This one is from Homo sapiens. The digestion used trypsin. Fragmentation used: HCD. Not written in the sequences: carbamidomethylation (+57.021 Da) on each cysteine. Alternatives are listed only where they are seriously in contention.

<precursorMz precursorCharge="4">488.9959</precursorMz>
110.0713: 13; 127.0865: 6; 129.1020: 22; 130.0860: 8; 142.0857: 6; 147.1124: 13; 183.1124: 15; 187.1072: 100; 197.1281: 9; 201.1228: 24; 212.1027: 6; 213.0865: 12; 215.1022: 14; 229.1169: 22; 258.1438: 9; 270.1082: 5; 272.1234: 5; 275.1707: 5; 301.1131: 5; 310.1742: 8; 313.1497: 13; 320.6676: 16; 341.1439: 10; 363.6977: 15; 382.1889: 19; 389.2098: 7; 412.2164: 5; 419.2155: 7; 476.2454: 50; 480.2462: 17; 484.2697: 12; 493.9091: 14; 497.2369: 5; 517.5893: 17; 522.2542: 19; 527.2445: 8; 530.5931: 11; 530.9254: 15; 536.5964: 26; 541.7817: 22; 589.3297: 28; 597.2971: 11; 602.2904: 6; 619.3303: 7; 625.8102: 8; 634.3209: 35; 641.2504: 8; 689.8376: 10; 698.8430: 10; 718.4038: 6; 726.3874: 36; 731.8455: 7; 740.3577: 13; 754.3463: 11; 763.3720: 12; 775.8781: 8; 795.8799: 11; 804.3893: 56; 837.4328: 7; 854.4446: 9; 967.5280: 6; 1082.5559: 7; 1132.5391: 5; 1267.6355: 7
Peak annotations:
147.1124 y1
275.1707 y2
389.2098 y3
476.2454 y4
589.3297 y5
726.3874 y6
363.6977 y6^2
854.4446 y7
967.5280 y8
484.2697 y8^2
1082.5559 y9
541.7817 y9^2
1267.6355 y11
634.3209 y11^2
698.8430 y12^2
229.1169 b2
129.1020 y1-H2O
130.0860 y1-NH3
258.1438 y2-NH3
419.2155 y7-NH3^2
597.2971 y10-NH3^2
625.8102 y11-NH3^2
689.8376 y12-H2O^2
740.3577 y13-H2O^2
775.8781 y14-H2O^2
804.3893 y15-H2O^2
310.1742 b3-H2O
201.1228 a2
187.1072 DV-CO internal
215.1022 DV internal
272.1234 DVG internal
301.1131 GQD internal
110.0713 imm. H
Leading candidate: LDVGATEGQDLQHISNQK
Confidence: very high
Other possibilities: none close
Modified residues: none; Monoisotopic mass: 1951.9599 Da; Bonds covered: 12 of 17; From protein: Aspartate-rich protein 1 (DRICH1, Q6PGQ1); Order not shown by the fragments: L1-D2, V3-T6, G8-Q9